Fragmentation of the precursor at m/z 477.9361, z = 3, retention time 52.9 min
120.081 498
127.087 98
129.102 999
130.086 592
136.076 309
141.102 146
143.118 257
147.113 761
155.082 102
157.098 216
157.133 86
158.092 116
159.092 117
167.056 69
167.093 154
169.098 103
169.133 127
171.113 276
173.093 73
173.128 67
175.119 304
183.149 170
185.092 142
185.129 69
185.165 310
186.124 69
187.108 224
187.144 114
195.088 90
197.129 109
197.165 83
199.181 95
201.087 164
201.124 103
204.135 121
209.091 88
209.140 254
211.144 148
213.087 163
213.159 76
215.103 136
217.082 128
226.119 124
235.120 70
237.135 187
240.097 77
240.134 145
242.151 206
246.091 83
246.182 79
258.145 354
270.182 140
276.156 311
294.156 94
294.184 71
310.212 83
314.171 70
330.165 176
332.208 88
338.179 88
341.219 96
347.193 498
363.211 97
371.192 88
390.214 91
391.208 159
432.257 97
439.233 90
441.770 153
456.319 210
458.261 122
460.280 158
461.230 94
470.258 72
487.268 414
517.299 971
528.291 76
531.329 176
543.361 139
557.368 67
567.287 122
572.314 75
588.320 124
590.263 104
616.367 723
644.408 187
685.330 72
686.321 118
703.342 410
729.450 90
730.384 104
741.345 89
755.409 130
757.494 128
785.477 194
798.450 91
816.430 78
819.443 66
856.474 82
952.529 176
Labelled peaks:
- 147.113: y1 +K
- 276.156: y2 +E
- 347.193: y3 +A
- 460.280: y4 +I
- 517.299: y5 +G
- 616.367: y6 +V
- 729.450: y7 +I
- 246.091: b2 +MN
- 590.263: b5 +KSE
- 703.342: b6 +L
- 816.430: b7 +I
- 129.102: y1-H2O
- 130.086: y1-NH3
- 258.145: y2-H2O
- 330.165: y3-NH3
- 685.330: b6-H2O
- 686.321: b6-NH3
- 242.151: int GIA
- 270.182: int IVG
- 314.171: int IAE
- 341.219: int VGIA
- 371.192: int GIAE
- 458.261: int KSEL
Putative peptide: MNKSELIVGIAEK, 99%
Calculated mass: 1430.7803 Da; Mass error: +4.3 ppm; Explained intensity: 41%; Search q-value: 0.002; Neutral mass: 1430.786 Da; Order taken from the database: M1-N2, K3-E5

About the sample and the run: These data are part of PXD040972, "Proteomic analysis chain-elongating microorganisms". A chain-elongating enrichment culture dominated by Clostridium kluyveri was grown in batch bioreactors with ethanol as the only substrate (or with added acetate or butyrate) to test whether the catabolic stoichiometry shifts, for example to direct ethanol-to-hexanoate conversion. Whole-cell shotgun proteomics compared biomass from the inoculum with samples taken at the start of later metabolic phases of the ethanol-only batch, each injected in technical replicate. Experimental condition: organism: Clostridium kluyveri-dominated enrichment culture; material: cell pellet; medium: mineral medium. Proteolysis: trypsin. Fragmentation by HCD; spectra measured on Q Exactive.